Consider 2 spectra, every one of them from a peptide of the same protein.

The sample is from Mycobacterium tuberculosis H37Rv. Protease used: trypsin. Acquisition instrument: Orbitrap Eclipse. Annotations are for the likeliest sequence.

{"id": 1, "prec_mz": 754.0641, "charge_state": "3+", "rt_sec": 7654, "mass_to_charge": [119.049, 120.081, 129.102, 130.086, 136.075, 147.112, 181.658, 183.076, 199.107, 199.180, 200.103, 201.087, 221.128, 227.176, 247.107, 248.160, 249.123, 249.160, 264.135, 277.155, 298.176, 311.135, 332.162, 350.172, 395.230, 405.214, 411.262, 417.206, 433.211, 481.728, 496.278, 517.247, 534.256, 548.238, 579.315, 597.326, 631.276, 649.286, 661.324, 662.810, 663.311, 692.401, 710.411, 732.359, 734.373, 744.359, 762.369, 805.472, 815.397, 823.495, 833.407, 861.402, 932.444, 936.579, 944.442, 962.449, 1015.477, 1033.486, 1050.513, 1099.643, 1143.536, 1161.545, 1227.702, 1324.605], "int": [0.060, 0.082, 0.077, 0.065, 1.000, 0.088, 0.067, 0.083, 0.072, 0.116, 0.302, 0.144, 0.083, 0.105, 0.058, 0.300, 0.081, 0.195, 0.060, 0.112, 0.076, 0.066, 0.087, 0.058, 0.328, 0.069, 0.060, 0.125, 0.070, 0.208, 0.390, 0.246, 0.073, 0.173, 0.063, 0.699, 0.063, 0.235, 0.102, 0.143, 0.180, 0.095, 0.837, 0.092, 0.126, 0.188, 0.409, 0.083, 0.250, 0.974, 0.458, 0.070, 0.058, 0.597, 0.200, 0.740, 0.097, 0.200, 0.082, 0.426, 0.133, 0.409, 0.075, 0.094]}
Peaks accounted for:
y1: 147.112
y2: 248.160
y3: 395.230
y4: 496.278
y5: 597.326
y6: 710.411
y7: 823.495
y8: 936.579
y9: 1099.643
y10: 1227.702
b2: 199.107
b5: 534.256
b6: 649.286
b7: 762.369
b8: 833.407
b9: 962.449
b10: 1033.486
b11: 1161.545
b12: 1324.605
y1-H2O: 129.102
y1-NH3: 130.086
y5-H2O: 579.315
y6-H2O: 692.401
b6-H2O: 631.276
b7-H2O: 744.359
b8-H2O: 815.397
b9-H2O: 944.442
b10-H2O: 1015.477
b11-H2O: 1143.536
a7: 734.373
internal AE-H2O: 183.076
internal LL-CO: 199.180
internal AQ: 200.103
internal AE: 201.087
internal TF-CO: 221.128
internal LL: 227.176
internal TF: 249.123
internal YL-CO: 249.160
internal YL: 277.155
internal TTF-H2O: 332.162
internal TTF: 350.172
internal QYL: 405.214
internal PTFS: 433.211
internal PTFSD: 548.238
internal PTFSDL: 661.324
imm. F: 120.081
imm. Y: 136.075
Call: TPTFSDLAEAQYLLLTTFTK
Posterior probability: 95%

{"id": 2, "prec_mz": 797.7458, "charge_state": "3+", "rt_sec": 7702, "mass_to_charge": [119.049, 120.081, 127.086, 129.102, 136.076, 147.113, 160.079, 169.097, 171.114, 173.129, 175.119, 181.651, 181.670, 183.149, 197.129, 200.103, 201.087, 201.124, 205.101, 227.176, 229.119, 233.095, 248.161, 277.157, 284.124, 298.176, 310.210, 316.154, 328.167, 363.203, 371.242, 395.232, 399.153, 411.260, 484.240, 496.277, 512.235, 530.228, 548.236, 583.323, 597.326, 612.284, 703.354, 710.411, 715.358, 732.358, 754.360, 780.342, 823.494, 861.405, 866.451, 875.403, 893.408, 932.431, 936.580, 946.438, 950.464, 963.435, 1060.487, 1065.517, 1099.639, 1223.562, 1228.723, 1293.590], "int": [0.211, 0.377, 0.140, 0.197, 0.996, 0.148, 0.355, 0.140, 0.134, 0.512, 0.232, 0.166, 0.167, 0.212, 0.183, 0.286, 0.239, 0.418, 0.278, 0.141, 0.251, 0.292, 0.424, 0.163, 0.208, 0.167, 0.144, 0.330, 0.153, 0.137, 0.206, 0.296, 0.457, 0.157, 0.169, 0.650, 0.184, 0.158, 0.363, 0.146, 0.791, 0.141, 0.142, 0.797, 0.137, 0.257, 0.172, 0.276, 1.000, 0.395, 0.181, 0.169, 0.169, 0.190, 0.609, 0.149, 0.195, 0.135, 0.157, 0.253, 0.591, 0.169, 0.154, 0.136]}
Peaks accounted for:
y1: 147.113
y2: 248.161
y3: 395.232
y4: 496.277
y5: 597.326
y6: 710.411
y7: 823.494
y8: 936.580
y9: 1099.639
b2: 233.095
b8: 893.408
y1-H2O: 129.102
b8-H2O: 875.403
b9-H2O: 946.438
a2: 205.101
internal AQ: 200.103
internal AE: 201.087
internal DL-CO: 201.124
internal LL: 227.176
internal DL: 229.119
internal YL: 277.157
internal SDL: 316.154
internal PTFSD: 548.236
imm. F: 120.081
imm. Y: 136.076
Call: MTPTFSDLAEAQYLLLTTFTK
Posterior probability: 99%

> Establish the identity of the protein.
Conserved protein (Rv2061c, O86340).

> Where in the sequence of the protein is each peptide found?
MTPTFSDLAEAQYLLLTTFTK (1-21), TPTFSDLAEAQYLLLTTFTK (2-21).

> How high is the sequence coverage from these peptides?
Covered residues: 21/134 (16%).